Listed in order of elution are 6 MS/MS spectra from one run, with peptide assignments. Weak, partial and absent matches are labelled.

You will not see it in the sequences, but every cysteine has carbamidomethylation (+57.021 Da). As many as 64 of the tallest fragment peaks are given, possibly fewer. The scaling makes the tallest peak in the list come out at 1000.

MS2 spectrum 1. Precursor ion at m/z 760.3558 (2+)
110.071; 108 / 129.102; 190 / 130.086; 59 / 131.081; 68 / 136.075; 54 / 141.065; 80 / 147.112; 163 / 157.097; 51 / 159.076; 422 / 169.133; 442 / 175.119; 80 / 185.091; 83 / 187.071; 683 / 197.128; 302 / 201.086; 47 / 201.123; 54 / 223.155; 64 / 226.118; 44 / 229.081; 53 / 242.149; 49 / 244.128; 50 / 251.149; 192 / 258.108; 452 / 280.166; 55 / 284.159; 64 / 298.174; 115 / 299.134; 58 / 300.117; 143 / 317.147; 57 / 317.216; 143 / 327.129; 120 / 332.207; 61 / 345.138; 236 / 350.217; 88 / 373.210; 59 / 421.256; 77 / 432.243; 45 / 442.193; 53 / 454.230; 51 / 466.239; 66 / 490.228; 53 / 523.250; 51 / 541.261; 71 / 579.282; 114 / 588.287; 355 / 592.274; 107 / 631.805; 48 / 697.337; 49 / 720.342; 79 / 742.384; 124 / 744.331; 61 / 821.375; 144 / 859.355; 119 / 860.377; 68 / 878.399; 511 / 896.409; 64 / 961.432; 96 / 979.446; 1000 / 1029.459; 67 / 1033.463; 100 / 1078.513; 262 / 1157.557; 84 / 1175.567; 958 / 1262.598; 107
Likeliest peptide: KDEIHEVSDGYAR isolated at M+1
Confidence: 55%
Assignments: 110.071 is immonium H, 136.075 is immonium Y, 175.119 is y1, 226.118 is b2-H2O, 244.128 is b2, 466.239 is y4, 878.399 is y8-H2O, 896.409 is y8, 1033.463 is y9

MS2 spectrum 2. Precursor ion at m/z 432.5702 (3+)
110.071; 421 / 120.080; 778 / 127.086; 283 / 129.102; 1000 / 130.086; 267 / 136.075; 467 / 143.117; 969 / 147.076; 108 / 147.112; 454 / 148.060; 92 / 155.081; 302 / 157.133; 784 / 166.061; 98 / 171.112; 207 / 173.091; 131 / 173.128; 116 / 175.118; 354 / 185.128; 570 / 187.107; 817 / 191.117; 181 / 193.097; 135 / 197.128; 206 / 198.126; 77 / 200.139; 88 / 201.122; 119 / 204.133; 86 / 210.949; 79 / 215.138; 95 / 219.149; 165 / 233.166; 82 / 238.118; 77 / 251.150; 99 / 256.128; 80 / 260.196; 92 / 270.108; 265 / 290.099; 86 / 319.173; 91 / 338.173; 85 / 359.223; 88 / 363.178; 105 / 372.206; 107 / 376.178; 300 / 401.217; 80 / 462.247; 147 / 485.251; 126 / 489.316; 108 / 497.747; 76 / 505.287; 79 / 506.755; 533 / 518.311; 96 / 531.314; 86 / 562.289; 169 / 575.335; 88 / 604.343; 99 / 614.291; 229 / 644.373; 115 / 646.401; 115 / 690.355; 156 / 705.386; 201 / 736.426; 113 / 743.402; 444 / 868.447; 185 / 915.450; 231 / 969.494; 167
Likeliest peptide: GIGPTYTDKVSR isolated at M+2
Confidence: 90%
Assignments: 136.075 is immonium Y, 143.117 is a2, 171.112 is b2, 175.118 is y1, 200.139 is a3, 238.118 is GPT-H2O internal, 256.128 is GPT internal, 485.251 is y8++, 489.316 is y4, 562.289 is y10++, 604.343 is y5, 705.386 is y6, 868.447 is y7, 915.450 is b9-H2O, 969.494 is y8

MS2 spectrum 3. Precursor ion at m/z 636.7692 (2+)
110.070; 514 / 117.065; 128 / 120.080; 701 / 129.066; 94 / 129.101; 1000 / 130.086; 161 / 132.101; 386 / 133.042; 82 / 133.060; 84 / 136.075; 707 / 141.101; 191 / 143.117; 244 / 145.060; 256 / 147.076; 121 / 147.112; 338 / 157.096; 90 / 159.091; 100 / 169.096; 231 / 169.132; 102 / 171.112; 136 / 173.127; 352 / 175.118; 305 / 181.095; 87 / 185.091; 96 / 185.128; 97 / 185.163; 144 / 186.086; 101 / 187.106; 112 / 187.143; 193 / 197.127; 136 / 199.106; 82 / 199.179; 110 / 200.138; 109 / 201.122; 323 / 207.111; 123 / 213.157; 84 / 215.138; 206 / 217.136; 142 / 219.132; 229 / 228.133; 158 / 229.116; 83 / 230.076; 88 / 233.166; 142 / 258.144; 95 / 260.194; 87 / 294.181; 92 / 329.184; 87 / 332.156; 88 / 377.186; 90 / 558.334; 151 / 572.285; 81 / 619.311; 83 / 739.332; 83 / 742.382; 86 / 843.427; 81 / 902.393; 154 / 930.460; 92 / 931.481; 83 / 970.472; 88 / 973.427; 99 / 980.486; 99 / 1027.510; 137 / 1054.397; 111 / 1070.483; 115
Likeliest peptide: unassigned

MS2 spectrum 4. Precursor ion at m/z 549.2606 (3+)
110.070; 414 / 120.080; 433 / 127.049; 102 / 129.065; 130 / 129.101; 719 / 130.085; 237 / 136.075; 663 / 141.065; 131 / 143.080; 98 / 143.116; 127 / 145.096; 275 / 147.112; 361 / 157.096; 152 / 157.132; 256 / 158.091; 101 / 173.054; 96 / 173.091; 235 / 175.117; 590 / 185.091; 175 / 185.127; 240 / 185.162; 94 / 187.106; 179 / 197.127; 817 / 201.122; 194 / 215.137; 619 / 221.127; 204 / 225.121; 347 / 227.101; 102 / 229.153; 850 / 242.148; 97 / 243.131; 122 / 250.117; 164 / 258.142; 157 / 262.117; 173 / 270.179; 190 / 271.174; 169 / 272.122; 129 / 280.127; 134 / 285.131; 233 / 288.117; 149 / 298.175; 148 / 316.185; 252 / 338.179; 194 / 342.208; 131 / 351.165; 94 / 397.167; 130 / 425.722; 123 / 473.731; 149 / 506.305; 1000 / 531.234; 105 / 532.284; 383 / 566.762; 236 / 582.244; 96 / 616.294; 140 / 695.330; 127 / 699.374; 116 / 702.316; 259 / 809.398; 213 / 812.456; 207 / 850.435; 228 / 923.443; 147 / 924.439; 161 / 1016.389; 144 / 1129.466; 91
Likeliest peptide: ELGDVADHYEELQK
Confidence: 99%
Assignments: 110.070 is immonium H, 129.101 is y1-H2O, 130.085 is y1-NH3, 136.075 is immonium Y, 147.112 is y1, 215.137 is a2, 225.121 is b2-H2O, 243.131 is b2, 258.142 is y2-NH3, 272.122 is GDV internal, 397.167 is b4-H2O, 473.731 is y7++, 566.762 is y9++, 616.294 is y10++, 702.316 is y12++, 809.398 is y6, 1129.466 is b10

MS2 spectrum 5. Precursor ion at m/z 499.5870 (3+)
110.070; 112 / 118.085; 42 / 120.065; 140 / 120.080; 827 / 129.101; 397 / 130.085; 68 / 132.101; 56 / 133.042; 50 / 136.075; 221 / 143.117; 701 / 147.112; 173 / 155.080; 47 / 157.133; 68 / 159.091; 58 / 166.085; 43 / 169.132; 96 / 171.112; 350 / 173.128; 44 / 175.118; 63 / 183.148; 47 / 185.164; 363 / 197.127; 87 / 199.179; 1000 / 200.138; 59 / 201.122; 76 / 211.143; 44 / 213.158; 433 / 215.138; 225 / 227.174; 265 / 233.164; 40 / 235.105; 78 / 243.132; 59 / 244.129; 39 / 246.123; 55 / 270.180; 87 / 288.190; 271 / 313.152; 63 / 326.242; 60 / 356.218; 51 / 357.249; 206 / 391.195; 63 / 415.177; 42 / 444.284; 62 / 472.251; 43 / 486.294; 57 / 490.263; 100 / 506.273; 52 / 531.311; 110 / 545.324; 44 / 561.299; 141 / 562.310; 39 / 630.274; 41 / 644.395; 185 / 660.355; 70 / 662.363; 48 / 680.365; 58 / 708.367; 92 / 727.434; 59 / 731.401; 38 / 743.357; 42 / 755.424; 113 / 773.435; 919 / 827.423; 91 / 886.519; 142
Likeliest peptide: LVCGPVQICWHK
Confidence: 45%
Assignments: 110.070 is immonium H, 129.101 is y1-H2O, 130.085 is y1-NH3, 133.042 is immonium C(cam), 147.112 is y1, 159.091 is immonium W, 185.164 is a2, 213.158 is b2, 630.274 is y4, 743.357 is y5

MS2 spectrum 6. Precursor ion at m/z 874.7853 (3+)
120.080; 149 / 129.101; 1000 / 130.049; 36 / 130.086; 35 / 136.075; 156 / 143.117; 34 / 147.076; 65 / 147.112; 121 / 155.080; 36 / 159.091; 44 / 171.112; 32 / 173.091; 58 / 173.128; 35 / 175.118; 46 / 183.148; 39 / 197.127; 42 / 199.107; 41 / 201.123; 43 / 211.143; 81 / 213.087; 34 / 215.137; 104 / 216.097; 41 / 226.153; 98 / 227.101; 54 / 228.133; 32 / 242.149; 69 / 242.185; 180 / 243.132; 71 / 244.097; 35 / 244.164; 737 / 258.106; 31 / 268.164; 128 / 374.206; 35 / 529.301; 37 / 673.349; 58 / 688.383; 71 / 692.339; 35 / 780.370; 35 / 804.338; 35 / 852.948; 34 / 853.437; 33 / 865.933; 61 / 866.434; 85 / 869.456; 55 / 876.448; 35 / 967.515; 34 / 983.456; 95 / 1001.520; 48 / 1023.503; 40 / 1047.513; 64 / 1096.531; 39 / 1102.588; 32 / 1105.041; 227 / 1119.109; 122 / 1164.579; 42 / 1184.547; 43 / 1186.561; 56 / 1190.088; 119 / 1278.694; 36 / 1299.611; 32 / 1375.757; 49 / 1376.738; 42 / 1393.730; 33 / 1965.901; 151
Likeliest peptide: ATLKPEGQAALDQLYSQLSNLDPK plus a sodium ion in place of a proton (+21.982 Da), site not determined
Confidence: 40%
Assignments: 129.101 is y1-H2O, 130.086 is y1-NH3, 136.075 is immonium Y, 147.112 is y1, 155.080 is b2-H2O, 173.091 is b2, 226.153 is y2-H2O, 244.164 is y2, 268.164 is b3-H2O, 673.349 is y6, 1001.520 is y9, 1047.513 is y19-H2O++, 1096.531 is y20-NH3++, 1102.588 is b11, 1105.041 is y20++, 1164.579 is y10, 1190.088 is b22++

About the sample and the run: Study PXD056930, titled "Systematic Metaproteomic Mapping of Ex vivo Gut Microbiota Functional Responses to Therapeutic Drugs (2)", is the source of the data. Sample details: organism: human gut metagenome; material: feces (ex vivo cultured gut microbiota). Peptides were generated by digestion with trypsin. The measurements used Orbitrap Exploris 480 as the mass spectrometer and HCD for fragmentation.